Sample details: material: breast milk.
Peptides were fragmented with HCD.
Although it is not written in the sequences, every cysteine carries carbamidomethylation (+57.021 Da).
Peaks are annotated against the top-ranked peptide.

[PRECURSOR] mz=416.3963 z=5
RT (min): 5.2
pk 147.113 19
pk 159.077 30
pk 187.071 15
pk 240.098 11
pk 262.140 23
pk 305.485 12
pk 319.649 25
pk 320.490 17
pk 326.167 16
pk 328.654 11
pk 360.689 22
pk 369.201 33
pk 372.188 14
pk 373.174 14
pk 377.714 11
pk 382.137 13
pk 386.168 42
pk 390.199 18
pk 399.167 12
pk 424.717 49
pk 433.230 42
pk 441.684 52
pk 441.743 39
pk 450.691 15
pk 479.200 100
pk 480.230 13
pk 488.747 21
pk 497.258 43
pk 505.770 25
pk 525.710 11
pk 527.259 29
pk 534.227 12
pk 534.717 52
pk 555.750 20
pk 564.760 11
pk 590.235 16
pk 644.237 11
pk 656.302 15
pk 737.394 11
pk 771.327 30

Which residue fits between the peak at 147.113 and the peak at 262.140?
The step is 115.027; aspartate (D) has residue mass 115.027 and matches it.

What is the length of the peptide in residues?
17 amino acid residues.

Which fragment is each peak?
147.113 y1
262.140 y2
390.199 y3
527.259 y4
656.302 y5
328.654 y5^2
771.327 y6
386.168 y6^2
450.691 y7^2
479.200 y8^2
737.394 b6
369.201 b6^2
433.230 b7^2
497.258 b8^2
372.188 y3-18
373.174 y3-17
319.649 y5-18^2
441.684 y7-18^2
534.227 y9-18^2
534.717 y9-17^2
360.689 b6-17^2
424.717 b7-17^2
488.747 b8-17^2
159.077 GE-28 internal
187.071 GE internal
382.137 HED internal

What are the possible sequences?
* KVKHEDQQQGEDEHQDK (high, 99%)

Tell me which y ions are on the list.
y1, y2, y3, y4, y5, y6, y7 and y8.